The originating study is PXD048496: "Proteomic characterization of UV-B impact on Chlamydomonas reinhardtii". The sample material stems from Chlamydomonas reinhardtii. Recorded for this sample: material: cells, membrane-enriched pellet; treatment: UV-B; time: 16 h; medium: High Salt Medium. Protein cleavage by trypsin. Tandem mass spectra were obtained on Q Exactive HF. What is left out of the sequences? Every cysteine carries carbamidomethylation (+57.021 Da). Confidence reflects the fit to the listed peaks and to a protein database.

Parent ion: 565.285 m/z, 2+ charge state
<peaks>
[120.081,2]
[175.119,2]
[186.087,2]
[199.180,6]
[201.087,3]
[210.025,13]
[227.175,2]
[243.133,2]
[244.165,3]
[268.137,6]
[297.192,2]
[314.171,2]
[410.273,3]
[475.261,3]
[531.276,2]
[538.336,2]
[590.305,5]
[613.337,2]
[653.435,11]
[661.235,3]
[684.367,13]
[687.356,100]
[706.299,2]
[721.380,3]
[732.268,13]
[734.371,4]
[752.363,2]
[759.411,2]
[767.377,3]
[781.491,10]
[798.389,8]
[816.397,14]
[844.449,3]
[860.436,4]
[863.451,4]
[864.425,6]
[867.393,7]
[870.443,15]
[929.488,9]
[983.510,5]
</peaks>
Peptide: EALEPGTAWR [0.99]
Molecular formula: C50H76N14O16; Protein: Uncharacterized protein (CHLRE_06g293850v5, A8JFK6); Location: 229-238; Organism: Chlamydomonas reinhardtii; Observed mass: 1128.555 Da; Residues the ladder does not order: E1-A2, G6-W9
Explained peaks: 175.12 = y1, 201.09 = b2, 243.13 = int. LE, 314.17 = b3, 590.31 = y5, 687.36 = y6, 798.39 = y7-H2O, 816.40 = y7, 929.49 = y8